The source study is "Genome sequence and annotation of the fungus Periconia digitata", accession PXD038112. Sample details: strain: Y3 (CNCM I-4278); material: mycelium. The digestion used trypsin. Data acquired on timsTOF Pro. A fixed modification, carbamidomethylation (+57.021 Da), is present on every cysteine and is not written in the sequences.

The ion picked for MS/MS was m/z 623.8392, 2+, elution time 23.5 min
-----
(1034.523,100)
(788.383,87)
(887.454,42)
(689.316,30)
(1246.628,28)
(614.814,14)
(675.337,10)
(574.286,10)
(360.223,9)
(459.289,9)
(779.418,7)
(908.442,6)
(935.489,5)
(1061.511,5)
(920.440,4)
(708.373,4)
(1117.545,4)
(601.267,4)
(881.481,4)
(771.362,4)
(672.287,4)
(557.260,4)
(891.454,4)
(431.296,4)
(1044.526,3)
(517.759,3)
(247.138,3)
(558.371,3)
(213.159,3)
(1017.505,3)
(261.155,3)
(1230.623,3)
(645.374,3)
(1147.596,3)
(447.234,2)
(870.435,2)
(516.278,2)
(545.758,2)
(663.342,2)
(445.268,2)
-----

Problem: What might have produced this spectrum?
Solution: VIFVVDQGQNK, confident, 99%

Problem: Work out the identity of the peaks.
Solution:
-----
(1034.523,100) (y9)
(788.383,87) (y7)
(887.454,42) (y8)
(689.316,30) (y6)
(1246.628,28) (unassigned)
(614.814,14) (unassigned)
(675.337,10) (unassigned)
(574.286,10) (y5)
(360.223,9) (b3)
(459.289,9) (b4)
(779.418,7) (unassigned)
(908.442,6) (unassigned)
(935.489,5) (unassigned)
(1061.511,5) (unassigned)
(920.440,4) (unassigned)
(708.373,4) (unassigned)
(1117.545,4) (unassigned)
(601.267,4) (unassigned)
(881.481,4) (unassigned)
(771.362,4) (y7-NH3)
(672.287,4) (y6-NH3)
(557.260,4) (y5-NH3)
(891.454,4) (unassigned)
(431.296,4) (a4)
(1044.526,3) (unassigned)
(517.759,3) (y9^2+)
(247.138,3) (unassigned)
(558.371,3) (b5)
(213.159,3) (b2)
(1017.505,3) (y9-NH3)
(261.155,3) (y2)
(1230.623,3) (unassigned)
(645.374,3) (unassigned)
(1147.596,3) (y10)
(447.234,2) (unassigned)
(870.435,2) (y8-NH3)
(516.278,2) (unassigned)
(545.758,2) (unassigned)
(663.342,2) (unassigned)
(445.268,2) (unassigned)
-----

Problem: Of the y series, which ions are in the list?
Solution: y2, y5, y6, y7, y8, y9 and y10.

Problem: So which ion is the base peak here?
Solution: m/z 1034.523 is y9: the last 9 residues (FVVDQGQNK), charge 1+.

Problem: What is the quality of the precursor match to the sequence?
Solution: Calculated m/z 623.8431 implies an error of -6.3 ppm.